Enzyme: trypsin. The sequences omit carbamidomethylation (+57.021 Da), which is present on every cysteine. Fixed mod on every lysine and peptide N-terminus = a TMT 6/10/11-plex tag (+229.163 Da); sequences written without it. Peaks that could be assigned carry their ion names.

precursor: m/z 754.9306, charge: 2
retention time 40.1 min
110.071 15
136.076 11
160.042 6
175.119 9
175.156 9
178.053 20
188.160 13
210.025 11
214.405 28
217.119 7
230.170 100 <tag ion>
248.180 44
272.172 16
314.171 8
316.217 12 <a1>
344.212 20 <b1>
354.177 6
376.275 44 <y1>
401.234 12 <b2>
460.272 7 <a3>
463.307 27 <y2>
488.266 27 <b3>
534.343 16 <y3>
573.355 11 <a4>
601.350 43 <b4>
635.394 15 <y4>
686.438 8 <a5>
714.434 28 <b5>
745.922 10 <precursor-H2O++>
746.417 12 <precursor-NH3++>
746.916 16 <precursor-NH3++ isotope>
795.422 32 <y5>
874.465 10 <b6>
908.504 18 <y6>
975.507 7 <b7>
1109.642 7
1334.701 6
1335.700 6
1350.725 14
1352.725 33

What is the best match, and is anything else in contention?
NGSLICTASK
Match probability: 0.99

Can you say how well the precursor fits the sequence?
That is an error of +2.1 ppm, since the calculated m/z is 754.9290.

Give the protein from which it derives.
Coronin-1C (CORO1C, Q9ULV4), residues 185 to 194.

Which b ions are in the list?
b1, b2, b3, b4, b5, b6 and b7.